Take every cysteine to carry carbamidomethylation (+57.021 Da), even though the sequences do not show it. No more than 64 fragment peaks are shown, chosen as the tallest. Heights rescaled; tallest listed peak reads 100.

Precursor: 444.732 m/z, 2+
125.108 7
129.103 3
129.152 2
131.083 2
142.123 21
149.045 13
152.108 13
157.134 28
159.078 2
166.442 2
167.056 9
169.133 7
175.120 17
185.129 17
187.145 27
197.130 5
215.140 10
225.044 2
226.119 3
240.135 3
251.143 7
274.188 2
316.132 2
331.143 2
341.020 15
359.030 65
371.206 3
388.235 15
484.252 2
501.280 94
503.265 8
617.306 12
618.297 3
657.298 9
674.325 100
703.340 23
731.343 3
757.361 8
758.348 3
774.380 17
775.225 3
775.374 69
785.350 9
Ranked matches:
* LTGNDNVR (confident, 99%)
Elemental formula: C35H61N13O14 | Calculated monoisotopic mass: 887.4461 Da
Peak annotations:
674.325 → y6+
775.374 → y7+
187.145 → a2+
175.120 → y1+
388.235 → y3+
617.306 → y5+
215.140 → b2+
657.298 → y6-NH3+
503.265 → y4+
757.361 → y7-H2O+
197.130 → b2-H2O+
371.206 → y3-NH3+
758.348 → y7-NH3+
159.078 → internal TG
274.188 → y2+
131.083 → internal TG-CO

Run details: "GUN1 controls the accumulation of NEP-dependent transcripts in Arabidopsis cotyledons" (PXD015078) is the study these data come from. Material from Arabidopsis thaliana was analysed. The sample: strain: Col-0; genotype: wild type; material: seedlings (cotyledons); treatment: lincomycin; time: 6 days after sowing; extract: soluble protein fraction. Proteolysis was carried out with trypsin. Instrument: Q Exactive.